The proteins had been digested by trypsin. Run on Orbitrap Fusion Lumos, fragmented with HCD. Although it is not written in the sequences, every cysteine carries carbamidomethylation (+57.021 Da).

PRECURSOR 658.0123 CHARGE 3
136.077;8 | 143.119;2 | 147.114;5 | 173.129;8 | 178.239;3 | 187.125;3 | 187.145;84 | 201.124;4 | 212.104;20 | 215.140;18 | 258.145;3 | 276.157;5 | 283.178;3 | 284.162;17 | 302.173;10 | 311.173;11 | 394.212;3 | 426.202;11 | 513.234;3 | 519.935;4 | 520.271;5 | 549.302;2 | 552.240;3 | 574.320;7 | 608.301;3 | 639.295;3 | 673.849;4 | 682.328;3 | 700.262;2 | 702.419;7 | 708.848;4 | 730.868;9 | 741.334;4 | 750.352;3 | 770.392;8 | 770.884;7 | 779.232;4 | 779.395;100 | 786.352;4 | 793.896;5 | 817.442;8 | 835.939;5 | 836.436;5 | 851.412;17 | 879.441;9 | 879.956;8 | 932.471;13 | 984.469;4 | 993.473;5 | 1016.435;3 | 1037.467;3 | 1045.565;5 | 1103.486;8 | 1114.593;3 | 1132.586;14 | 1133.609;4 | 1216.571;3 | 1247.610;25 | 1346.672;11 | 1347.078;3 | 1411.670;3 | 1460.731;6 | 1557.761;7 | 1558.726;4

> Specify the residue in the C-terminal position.
Lysine, symbol K.

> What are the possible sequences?
TISLPNVDSIDDKGQLEK, very high, 99%

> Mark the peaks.
779.395: y14(2+), 187.145: a2, 1247.610: y11, 212.104: internal-PN, 215.140: b2, 284.162: b3-H2O, 1132.586: y10, 932.471: y8, 311.173: internal-PNV, 1346.672: y12, 426.202: internal-PNVD, 302.173: b3, 879.441: y16(2+), 730.868: y13(2+), 770.392: y14-H2O(2+), 173.129: internal-IS-CO, 817.442: y7, 574.320: y5, 702.419: y6, 770.884: y14-NH3(2+), 1557.761: y14, 1460.731: y13, 836.436: y15(2+) iso1, 147.114: y1, 835.939: y15(2+), 1045.565: y9, 276.157: y2, 201.124: internal-IS, 673.849: y12(2+), 258.145: y2-H2O, 1114.593: y10-H2O, 513.234: internal-PNVDS

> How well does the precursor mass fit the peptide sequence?
Error in ppm: -0.5 (calculated m/z 658.0126).

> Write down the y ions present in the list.
y1, y2, y5, y6, y7, y8, y9, y10, y11, y12, y13, y14, y15 and y16.